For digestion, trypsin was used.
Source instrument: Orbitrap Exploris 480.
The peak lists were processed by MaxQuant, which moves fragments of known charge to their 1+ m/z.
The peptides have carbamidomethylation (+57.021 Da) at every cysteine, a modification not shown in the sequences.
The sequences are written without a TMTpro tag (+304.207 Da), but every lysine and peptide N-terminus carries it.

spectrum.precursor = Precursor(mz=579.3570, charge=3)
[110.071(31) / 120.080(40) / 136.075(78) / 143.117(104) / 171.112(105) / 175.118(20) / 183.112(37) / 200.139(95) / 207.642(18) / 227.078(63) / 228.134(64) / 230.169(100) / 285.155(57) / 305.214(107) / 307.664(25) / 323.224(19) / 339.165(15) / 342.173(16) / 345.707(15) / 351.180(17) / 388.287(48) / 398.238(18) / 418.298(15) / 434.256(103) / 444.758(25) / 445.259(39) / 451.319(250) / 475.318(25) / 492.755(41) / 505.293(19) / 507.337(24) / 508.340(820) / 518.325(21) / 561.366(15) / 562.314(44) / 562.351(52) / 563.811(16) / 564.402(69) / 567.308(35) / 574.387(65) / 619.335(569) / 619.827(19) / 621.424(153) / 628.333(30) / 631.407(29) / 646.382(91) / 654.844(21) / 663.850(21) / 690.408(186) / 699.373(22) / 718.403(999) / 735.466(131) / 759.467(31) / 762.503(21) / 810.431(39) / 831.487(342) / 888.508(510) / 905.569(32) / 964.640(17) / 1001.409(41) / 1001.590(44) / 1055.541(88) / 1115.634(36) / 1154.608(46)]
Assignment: EAGGVLGLNIGK (confident)
Modifications: only the fixed ones; Monoisotopic mass: 1735.0489 Da; Precursor mass error: +0.1 ppm
Assignments:
143.117 LG-CO internal
171.112 LG internal
200.139 LN-CO internal
228.134 LN internal
285.155 GLN internal
305.214 intact tag
398.238 LGLN internal
434.256 b1
451.319 y1
505.293 b2
508.340 y2
562.314 b3
619.335 b4
621.424 y3
690.408 a5
718.403 b5
735.466 y4
831.487 b6
888.508 b7
905.569 y6
1001.590 b8
1115.634 b9